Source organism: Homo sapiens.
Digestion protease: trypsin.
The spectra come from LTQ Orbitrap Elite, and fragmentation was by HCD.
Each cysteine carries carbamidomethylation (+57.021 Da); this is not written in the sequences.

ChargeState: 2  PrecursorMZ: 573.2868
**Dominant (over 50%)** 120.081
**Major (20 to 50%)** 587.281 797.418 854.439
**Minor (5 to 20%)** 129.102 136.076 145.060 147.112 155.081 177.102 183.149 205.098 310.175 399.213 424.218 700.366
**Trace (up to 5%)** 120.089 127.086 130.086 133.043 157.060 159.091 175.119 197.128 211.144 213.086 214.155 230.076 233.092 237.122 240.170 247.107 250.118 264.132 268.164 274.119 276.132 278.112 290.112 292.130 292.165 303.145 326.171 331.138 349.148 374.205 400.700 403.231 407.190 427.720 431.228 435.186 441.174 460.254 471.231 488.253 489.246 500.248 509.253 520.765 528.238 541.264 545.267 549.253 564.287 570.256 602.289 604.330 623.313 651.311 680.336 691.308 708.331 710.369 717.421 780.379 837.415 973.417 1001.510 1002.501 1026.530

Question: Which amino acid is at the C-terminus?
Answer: The residue is lysine (K).

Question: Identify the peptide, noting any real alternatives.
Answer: {"SGFGPIYNYK": "99%"}

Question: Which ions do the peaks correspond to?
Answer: 120.08 = immonium F, 127.09 = int(GP-CO), 129.10 = y1-H2O+, 130.09 = y1-NH3+, 136.08 = immonium Y, 145.06 = b2+, 147.11 = y1+, 155.08 = int(GP), 177.10 = int(GF-CO), 183.15 = int(PI-CO), 205.10 = int(GF), 211.14 = int(PI), 250.12 = int(YN-CO), 264.13 = a3+, 268.16 = int(GPI), 274.12 = b3-H2O+, 278.11 = int(YN), 292.13 = b3+, 292.17 = y2-H2O+, 310.18 = y2+, 331.14 = b4-H2O+, 349.15 = b4+, 374.21 = int(PIY), 399.21 = y6++, 407.19 = y3-NH3+, 424.22 = y3+, 427.72 = y7++, 431.23 = int(GPIY), 441.17 = int(YNY), 488.25 = int(PIYN), 570.26 = y4-NH3+, 587.28 = y4+, 651.31 = int(PIYNY), 700.37 = y5+, 797.42 = y6+, 837.42 = y7-NH3+, 854.44 = y7+, 1001.51 = y8+

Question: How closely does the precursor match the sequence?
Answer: Since the calculated m/z is 573.2849, the error works out to +3.3 ppm.

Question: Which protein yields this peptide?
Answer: C4b-binding protein alpha chain (C4BPA, P04003), residues 251 to 260.

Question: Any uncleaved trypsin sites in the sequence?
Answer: Missed sites: 0.

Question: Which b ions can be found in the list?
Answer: b2, b3 and b4.